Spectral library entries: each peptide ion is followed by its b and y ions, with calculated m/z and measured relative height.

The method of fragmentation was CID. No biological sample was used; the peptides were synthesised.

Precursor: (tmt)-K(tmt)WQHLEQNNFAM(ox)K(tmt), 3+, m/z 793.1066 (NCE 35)
640.879 = 999 b_6++
761.930 = 777 b_8++
576.358 = 666 b_5++
818.952 = 666 b_9++
519.816 = 555 b_4++
704.909 = 555 b_7++
892.486 = 444 b_10++
928.004 = 444 b_11++
741.417 = 333 y_4+
376.276 = 222 y_1+
594.348 = 222 y_3+
738.877 = 222 y_10++
773.507 = 222 b_2+
855.460 = 222 y_5+
969.503 = 222 y_6+
1097.561 = 222 y_7+
1226.604 = 222 y_8+
451.287 = 111 b_3++
523.311 = 111 y_2+
587.428 = 111 b_1+
901.566 = 111 b_3+
1001.522 = 111 b_12++

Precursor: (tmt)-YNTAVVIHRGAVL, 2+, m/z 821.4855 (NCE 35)
755.938 = 999 b_12++
765.473 = 529 y_7+
706.404 = 400 b_11++
778.430 = 370 b_5+
877.498 = 330 b_6+
642.375 = 300 b_9++
990.582 = 280 b_7+
679.361 = 270 b_4+
864.541 = 260 y_8+
1249.738 = 200 y_12+
963.610 = 180 y_9+
652.389 = 160 y_6+
1034.647 = 160 y_10+
507.276 = 140 b_2+
1135.695 = 110 y_11+
564.324 = 100 b_8++
608.324 = 100 b_3+
670.885 = 100 b_10++
359.229 = 90 y_4+
393.234 = 80 b_1+
515.330 = 60 y_5+
1127.641 = 40 b_8+
625.372 = 30 y_12++
1411.801 = 30 b_11+
432.774 = 20 y_8++
517.827 = 10 y_10++
568.351 = 10 y_11++

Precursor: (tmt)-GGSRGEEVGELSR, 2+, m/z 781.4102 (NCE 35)
660.367 = 999 y_6+
902.453 = 659 b_7+
1187.585 = 579 b_10+
375.235 = 539 y_3+
975.474 = 440 y_9+
694.354 = 420 b_12++
1387.702 = 330 b_12+
789.410 = 300 y_7+
594.296 = 250 b_10++
650.838 = 250 b_11++
587.346 = 180 b_4+
561.299 = 160 y_5+
1300.669 = 130 b_11+
1058.543 = 120 b_9+
1001.521 = 90 b_8+
638.318 = 70 y_12++
644.368 = 70 b_5+
501.264 = 60 b_8++
504.278 = 60 y_4+
387.209 = 50 b_6++
431.245 = 50 b_3+
451.730 = 50 b_7++
529.775 = 50 b_9++
262.151 = 40 y_2+
918.453 = 40 y_8+
344.213 = 30 b_2+
566.291 = 30 y_10++
287.192 = 20 b_1+
459.730 = 20 y_8++
1131.575 = 20 y_10+
609.807 = 10 y_11++
1218.607 = 10 y_11+
1275.629 = 10 y_12+

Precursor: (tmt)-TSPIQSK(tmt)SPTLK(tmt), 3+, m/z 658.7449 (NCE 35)
778.992 = 999 y_10++
644.387 = 809 b_8++
822.508 = 769 y_11++
687.460 = 709 y_4+
774.492 = 440 y_5+
609.895 = 360 y_7++
376.276 = 280 y_1+
600.871 = 280 b_7++
418.250 = 270 b_2+
799.980 = 270 b_11++
743.438 = 240 b_10++
673.924 = 230 y_8++
331.218 = 180 b_1+
756.445 = 180 b_5+
628.387 = 150 b_4+
489.360 = 140 y_2+
566.379 = 120 y_6++
730.466 = 90 y_9++
843.477 = 80 b_6+
590.407 = 70 y_3+
1218.782 = 50 y_7+
1131.750 = 40 y_6+
1287.767 = 30 b_8+
387.750 = 20 y_5++
515.303 = 20 b_3+
692.914 = 20 b_9++
1200.735 = 20 b_7+
344.234 = 10 y_4++

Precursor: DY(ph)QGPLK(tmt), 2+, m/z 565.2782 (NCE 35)
643.434 = 999 y_4+
544.144 = 819 b_4+
376.276 = 799 y_1+
386.250 = 729 y_5++
586.413 = 699 y_3+
487.122 = 629 b_3+
771.493 = 500 y_5+
359.064 = 410 b_2+
754.281 = 370 b_6+
489.360 = 120 y_2+
507.765 = 70 y_6++
641.197 = 70 b_5+
322.221 = 20 y_4++